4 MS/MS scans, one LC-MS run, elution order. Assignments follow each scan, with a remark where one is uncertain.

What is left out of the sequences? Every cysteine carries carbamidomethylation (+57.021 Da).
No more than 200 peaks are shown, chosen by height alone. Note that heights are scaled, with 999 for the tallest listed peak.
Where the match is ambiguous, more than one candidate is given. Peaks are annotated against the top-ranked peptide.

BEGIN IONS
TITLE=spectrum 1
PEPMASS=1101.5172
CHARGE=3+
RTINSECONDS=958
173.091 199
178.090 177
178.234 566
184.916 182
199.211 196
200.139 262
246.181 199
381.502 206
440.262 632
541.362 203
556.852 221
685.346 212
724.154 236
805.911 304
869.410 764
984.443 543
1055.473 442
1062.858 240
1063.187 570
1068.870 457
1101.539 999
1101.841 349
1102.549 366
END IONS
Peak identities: 246.181 -> y2, 440.262 -> y4, 869.410 -> y8, 173.091 -> b2, 685.346 -> b14(2+), 805.911 -> b17(2+)
Ranked matches: {"TAAKGEATAERPGEAAVAS[+79.9663]SPSKANGQEN[+0.9840]GHVK via the M+1 peak": "toss-up, 55%"}

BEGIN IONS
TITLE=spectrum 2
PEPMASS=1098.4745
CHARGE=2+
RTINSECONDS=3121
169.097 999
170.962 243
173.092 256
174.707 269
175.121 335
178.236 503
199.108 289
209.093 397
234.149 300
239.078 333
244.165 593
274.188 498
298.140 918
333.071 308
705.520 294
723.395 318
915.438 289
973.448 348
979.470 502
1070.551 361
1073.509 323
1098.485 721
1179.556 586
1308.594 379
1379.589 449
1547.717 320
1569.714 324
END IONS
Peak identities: 244.165 -> y2, 979.470 -> y11, 1179.556 -> y13, 1308.594 -> y14, 1547.717 -> y17, 169.097 -> b2, 298.140 -> b3
Ranked matches: {"PAEPSS[+79.9663]PAAEAEGASASSTSSPK": "likely, 65%", "PAEPS[+79.9663]SPAAEAEGASASSTSSPK": "long shot, 20%"}
The site of the modification is ambiguous.

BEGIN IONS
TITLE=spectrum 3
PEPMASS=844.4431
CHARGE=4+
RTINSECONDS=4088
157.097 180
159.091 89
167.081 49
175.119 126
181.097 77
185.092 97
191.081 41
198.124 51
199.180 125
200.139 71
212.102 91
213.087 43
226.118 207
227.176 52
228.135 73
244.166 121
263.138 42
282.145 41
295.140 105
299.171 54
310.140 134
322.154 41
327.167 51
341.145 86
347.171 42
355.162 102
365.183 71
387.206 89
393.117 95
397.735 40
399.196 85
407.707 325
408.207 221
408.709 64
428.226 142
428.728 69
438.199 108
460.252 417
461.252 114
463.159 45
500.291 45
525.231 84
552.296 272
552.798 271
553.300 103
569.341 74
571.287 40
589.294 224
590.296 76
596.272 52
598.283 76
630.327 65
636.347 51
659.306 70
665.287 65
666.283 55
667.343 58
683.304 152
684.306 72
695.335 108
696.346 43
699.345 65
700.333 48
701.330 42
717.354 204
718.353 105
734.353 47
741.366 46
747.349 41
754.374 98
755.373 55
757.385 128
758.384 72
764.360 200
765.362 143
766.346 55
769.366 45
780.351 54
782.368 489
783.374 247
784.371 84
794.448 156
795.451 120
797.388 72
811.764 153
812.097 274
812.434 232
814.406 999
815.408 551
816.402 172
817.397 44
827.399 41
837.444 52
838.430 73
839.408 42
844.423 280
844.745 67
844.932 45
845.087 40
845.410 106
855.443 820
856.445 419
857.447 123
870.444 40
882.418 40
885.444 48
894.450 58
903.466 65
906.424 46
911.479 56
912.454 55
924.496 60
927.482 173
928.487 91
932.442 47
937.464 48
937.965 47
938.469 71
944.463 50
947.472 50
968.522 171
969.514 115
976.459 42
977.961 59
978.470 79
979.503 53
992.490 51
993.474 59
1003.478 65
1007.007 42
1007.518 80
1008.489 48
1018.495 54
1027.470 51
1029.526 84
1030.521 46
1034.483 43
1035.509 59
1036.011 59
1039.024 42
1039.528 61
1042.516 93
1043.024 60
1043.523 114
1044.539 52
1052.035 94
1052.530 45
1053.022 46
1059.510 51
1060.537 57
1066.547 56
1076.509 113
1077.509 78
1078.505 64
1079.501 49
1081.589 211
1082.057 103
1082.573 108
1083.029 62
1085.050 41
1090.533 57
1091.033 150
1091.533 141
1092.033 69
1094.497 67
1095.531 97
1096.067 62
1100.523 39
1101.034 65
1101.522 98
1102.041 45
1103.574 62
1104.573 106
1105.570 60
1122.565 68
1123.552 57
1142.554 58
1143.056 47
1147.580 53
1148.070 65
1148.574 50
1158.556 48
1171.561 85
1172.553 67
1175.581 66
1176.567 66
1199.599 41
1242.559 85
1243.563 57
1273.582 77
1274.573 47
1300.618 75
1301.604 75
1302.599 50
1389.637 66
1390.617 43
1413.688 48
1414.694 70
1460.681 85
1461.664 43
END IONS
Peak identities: 175.119 -> y1, 630.327 -> y5, 855.443 -> y7, 428.226 -> y7(2+), 968.522 -> y8, 1081.589 -> y9, 1043.523 -> y18(2+), 1100.523 -> y19(2+), 814.406 -> y21(3+), 227.176 -> b2, 387.206 -> b3, 500.291 -> b4, 903.466 -> b16(2+), 1091.033 -> b19(2+), 1147.580 -> b20(2+), 1029.526 -> b27(3+), 741.366 -> y6-NH3, 838.430 -> y7-NH3, 1034.483 -> y18-H2O(2+), 837.444 -> b15-H2O(2+), 894.450 -> b16-H2O(2+), 938.469 -> b17-NH3(2+), 1018.495 -> b18-NH3(2+), 199.180 -> a2, 428.728 -> y7(2+) isotope, 856.445 -> y7 isotope, 857.447 -> y7 2nd isotope, 1091.533 -> b19(2+) isotope, 1092.033 -> b19(2+) 2nd isotope, 1101.034 -> y19(2+) isotope
Ranked matches: {"IICILSHPIKNTN[+0.9840]DANSCQIIIPQNQVNR": "long shot, 30%", "IICILSHPIKN[+0.9840]TNDANSCQIIIPQNQVNR": "long shot, 25%", "IICILSHPIKNTNDAN[+0.9840]SCQIIIPQNQVNR": "long shot, 25%", "IICILSHPIKNTNDANSCQIIIPQNQVNR via the M+1 peak": "long shot, 5%"}

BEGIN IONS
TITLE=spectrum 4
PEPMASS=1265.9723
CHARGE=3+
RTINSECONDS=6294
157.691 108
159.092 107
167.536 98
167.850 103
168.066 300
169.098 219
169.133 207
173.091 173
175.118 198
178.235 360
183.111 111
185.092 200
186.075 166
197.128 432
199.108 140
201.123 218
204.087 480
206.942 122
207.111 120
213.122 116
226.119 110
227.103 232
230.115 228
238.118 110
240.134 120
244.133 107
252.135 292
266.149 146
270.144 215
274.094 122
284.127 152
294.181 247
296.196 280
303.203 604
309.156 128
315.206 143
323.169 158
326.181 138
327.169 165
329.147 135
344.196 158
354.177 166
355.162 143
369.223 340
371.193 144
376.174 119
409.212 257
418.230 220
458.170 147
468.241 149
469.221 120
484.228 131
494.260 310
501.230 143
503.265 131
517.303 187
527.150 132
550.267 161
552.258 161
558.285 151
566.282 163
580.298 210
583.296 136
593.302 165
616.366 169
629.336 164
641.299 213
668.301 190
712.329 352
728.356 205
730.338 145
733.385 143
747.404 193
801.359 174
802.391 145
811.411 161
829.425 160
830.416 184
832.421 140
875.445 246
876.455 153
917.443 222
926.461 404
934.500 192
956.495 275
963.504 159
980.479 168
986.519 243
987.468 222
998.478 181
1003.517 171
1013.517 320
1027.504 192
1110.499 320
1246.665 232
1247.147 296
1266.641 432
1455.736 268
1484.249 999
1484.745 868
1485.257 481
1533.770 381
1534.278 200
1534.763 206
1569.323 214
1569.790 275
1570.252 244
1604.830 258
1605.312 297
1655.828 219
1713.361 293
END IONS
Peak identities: 303.203 -> y3, 418.230 -> y4, 517.303 -> y5, 616.366 -> y6, 747.404 -> y7, 1246.665 -> y23(2+), 1455.736 -> y27(2+), 1484.249 -> y28(2+), 1533.770 -> y29(2+), 1569.323 -> y30(2+), 1604.830 -> y31(2+), 730.338 -> b9, 354.177 -> b5-H2O, 641.299 -> b8-H2O, 712.329 -> b9-H2O, 811.411 -> b10-H2O, 329.147 -> GGVD internal, 371.193 -> VVDG internal, 1484.745 -> y28(2+) isotope, 1485.257 -> y28(2+) 2nd isotope, 1534.278 -> y29(2+) isotope
Ranked matches: {"GTGGVDTAAVGGVFDVSN[+0.9840]ADRLGFSEVELVQMVVDGVK": "likely, 65%", "GTGGVDTAAVGGVFDVSNADRLGFSEVELVQ[+0.9840]MVVDGVK": "long shot, 20%"}
The site of the modification is ambiguous.

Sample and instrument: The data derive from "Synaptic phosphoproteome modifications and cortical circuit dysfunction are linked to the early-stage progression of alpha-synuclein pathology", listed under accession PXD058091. In terms of species, the sample is from Mus musculus. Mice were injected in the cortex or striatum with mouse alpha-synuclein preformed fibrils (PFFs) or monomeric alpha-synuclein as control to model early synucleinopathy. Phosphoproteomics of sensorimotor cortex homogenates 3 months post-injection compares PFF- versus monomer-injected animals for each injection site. Sample conditions: strain: C57; material: sensorimotor cortex homogenate; treatment: monomeric alpha-synuclein (control); time: 3 months post-injection; extract: phosphopeptide enrichment (PolyMAC). enzyme=trypsin. Instrument: Orbitrap Fusion Lumos; fragmentation: HCD.